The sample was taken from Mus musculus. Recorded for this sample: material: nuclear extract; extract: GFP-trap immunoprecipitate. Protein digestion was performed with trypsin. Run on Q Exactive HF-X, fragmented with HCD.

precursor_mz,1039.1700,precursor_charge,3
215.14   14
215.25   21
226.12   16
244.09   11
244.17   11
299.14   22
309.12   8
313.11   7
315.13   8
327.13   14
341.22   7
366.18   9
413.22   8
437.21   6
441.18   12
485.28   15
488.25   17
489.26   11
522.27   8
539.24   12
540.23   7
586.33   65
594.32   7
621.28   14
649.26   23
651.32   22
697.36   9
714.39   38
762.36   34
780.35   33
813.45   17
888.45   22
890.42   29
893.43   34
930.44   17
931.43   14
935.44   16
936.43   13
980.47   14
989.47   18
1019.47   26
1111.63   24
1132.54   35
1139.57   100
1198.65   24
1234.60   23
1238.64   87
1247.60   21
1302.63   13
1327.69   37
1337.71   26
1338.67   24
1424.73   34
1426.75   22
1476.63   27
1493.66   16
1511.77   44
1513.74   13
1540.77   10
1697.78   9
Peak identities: {"y4": 522.27, "y5": 651.32, "y6": 780.35, "y7": 893.43, "y9": 1139.57, "y10": 1238.64, "y11": 1337.71, "y12": 1424.73, "y13": 1511.77, "y22++": 1302.63, "b2": 327.13, "b3": 441.18, "b5": 649.26, "b6": 762.36, "b7": 890.42, "b8": 1019.47, "b9": 1132.54, "b12": 1476.63, "b2-H2O": 309.12, "b16-H2O++": 930.44, "b17-NH3++": 980.47, "a2": 299.14, "a5": 621.28}
First choice: YYNAHIQEIDNDKSSVVVFIEEFAER - secure
Modifications: none | Molecular formula: C140H207N35O46 | Theoretical neutral mass: 3114.4934 Da | Precursor mass error: -1.7 ppm | Explained intensity: 52% | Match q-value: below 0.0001 | From protein: UDP-N-acetylglucosamine transferase subunit ALG13 (Alg13, Q9D8C3) | Location: 503-528 | Observed mass: 3114.488 Da | Order not fixed by the main ion series: D10-D12, V18-F19, F23-R26